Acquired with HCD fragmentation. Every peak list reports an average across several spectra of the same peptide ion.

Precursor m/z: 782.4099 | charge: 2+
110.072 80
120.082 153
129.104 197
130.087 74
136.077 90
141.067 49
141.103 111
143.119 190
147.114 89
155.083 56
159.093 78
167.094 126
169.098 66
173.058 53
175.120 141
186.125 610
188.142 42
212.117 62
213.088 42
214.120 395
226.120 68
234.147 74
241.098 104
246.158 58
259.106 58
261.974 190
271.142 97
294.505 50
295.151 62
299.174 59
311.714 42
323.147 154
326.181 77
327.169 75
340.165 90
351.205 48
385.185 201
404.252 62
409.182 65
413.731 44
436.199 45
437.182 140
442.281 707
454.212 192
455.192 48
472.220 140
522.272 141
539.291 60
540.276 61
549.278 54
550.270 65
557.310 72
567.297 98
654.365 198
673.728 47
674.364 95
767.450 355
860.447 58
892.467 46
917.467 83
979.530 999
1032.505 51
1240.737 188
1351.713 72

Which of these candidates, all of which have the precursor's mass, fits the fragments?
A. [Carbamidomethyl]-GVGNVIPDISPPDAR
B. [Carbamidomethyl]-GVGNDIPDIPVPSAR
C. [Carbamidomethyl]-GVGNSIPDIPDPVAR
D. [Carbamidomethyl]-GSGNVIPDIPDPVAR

[Carbamidomethyl]-GVGNSIPDIPDPVAR, listed as C. Counting the matched b and y ions gives 5 for A, 5 for B, 11 for C and 9 for D.

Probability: 99%
Peak identities:
ion	m/z
y1	175.120
a2	186.125
internal PD	213.088
b2	214.120
internal GNS-H2O	241.098
y2	246.158
internal GNS	259.106
b3	271.142
b4	385.185
y4	442.281
b5-H2O	454.212
b5-NH3	455.192
b5	472.220
y5-NH3	540.276
y5	557.310
b6-H2O	567.297
y6	654.365
y7	767.450
b9-H2O	892.467
y9	979.530